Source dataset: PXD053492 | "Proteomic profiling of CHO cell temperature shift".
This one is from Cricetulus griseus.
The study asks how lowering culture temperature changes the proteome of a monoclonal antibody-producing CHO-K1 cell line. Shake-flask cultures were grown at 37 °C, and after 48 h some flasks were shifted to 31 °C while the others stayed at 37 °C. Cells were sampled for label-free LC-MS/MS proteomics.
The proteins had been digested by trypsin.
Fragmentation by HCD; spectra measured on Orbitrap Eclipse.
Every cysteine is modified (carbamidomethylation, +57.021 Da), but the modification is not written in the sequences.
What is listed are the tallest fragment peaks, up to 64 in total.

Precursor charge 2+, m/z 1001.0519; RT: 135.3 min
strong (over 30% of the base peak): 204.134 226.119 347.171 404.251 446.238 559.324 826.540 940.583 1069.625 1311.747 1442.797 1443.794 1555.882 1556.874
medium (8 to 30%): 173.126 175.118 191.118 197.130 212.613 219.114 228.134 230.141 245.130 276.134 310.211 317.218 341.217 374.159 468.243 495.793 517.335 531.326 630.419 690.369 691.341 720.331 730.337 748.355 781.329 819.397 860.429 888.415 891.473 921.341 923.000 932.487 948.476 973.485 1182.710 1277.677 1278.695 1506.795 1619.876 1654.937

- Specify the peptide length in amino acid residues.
  Its length is 18 residues.

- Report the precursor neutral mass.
  The neutral mass is 2000.089 Da, from (m/z − 1.00728) × 2.

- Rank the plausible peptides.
  * AFQVLMELENPVLISLGK	99%

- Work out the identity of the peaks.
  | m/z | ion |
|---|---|
| 204.134 | y2 |
| 317.218 | y3 |
| 404.251 | y4 |
| 517.335 | y5 |
| 630.419 | y6 |
| 826.540 | y8 |
| 940.583 | y9 |
| 1069.625 | y10 |
| 1182.710 | y11 |
| 1311.747 | y12 |
| 1442.797 | y13 |
| 1555.882 | y14 |
| 1654.937 | y15 |
| 219.114 | b2 |
| 347.171 | b3 |
| 446.238 | b4 |
| 559.324 | b5 |
| 690.369 | b6 |
| 819.397 | b7 |
| 932.487 | b8 |
| 191.118 | a2 |
| 531.326 | a5 |
| 197.130 | int. PV |
| 228.134 | int. QV |
| 245.130 | int. LM |
| 276.134 | int. FQ |
| 310.211 | int. PVL |
| 341.217 | int. QVL |
| 1443.794 | y13 isotope |
| 1556.874 | y14 isotope |

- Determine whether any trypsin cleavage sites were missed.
  Zero.